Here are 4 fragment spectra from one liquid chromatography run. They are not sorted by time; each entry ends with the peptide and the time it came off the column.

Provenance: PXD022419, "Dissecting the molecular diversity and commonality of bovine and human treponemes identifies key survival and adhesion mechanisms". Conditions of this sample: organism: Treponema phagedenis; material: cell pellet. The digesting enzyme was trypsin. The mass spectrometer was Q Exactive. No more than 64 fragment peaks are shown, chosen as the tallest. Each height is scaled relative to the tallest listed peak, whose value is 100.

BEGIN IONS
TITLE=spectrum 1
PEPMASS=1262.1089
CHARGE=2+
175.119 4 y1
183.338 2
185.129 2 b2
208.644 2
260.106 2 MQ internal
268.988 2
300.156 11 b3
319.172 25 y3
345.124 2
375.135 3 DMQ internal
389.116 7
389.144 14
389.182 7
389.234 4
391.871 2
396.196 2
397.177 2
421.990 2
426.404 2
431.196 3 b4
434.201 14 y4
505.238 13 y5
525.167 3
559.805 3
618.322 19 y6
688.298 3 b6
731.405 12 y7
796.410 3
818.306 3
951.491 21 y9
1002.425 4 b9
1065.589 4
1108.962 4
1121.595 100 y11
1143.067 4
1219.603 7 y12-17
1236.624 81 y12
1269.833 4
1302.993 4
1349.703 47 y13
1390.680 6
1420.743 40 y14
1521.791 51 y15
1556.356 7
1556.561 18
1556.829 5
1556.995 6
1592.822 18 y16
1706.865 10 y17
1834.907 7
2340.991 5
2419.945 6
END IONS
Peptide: ALDMQEENATALN(+0.98)GLGYILADSGR
Chance of being right: 0.99
Alternative assignments: none
Recorded at 72.2 min

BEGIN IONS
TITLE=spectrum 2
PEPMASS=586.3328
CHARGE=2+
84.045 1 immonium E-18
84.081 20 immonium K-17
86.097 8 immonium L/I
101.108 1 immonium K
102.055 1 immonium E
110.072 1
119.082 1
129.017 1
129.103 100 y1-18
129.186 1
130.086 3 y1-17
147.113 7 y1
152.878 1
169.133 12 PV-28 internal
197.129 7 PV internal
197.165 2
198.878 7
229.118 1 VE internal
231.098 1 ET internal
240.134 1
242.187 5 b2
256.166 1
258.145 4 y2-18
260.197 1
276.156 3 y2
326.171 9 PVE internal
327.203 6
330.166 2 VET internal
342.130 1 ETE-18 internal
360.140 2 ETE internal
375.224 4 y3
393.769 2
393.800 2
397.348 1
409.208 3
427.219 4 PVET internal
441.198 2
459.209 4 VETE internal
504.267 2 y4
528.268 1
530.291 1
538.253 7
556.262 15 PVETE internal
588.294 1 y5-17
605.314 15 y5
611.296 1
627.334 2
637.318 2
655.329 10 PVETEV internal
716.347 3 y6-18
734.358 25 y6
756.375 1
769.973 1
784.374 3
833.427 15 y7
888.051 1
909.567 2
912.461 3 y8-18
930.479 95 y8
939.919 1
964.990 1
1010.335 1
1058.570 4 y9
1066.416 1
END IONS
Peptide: IKPVETEVEK
Chance of being right: 0.99
Alternative assignments: none
Recorded at 22.5 min

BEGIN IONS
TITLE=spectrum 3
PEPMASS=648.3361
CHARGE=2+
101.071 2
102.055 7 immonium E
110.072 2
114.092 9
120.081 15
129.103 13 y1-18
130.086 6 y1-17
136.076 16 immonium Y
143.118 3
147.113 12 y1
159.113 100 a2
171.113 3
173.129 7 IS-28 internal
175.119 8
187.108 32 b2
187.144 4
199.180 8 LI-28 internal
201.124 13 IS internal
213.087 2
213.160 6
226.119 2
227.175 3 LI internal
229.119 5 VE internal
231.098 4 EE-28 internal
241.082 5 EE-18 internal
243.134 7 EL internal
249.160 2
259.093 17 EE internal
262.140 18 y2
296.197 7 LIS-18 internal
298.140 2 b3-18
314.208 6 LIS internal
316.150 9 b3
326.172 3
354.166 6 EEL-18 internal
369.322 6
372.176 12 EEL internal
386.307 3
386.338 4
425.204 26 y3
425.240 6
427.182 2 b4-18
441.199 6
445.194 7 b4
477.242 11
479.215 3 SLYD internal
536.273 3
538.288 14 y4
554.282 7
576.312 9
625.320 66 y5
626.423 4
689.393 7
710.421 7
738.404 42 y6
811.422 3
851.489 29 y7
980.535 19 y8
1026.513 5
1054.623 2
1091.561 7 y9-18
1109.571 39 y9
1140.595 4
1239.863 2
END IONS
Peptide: SVEELISLYDK
Chance of being right: 0.90
Alternative assignments: none
Recorded at 62.6 min

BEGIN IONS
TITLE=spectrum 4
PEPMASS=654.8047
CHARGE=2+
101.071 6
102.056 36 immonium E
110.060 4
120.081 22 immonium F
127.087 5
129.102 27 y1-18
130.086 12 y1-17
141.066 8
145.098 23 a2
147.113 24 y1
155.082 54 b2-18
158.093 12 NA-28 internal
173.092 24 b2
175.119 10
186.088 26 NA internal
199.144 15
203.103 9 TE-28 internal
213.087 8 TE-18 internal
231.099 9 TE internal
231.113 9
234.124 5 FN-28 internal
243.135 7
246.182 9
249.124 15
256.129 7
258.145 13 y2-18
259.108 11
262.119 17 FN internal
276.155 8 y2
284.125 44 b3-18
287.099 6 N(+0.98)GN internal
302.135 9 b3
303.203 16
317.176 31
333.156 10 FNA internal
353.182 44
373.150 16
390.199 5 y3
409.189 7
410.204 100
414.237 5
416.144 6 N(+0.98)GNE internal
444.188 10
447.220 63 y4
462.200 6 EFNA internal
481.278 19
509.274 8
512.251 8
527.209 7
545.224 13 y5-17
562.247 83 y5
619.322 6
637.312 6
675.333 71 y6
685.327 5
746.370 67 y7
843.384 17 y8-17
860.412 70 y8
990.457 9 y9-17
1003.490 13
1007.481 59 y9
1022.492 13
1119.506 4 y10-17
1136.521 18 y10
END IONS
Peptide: ATEFNAIN(+0.98)GNEK
Chance of being right: 0.99
Alternative assignments: none
Recorded at 34.8 min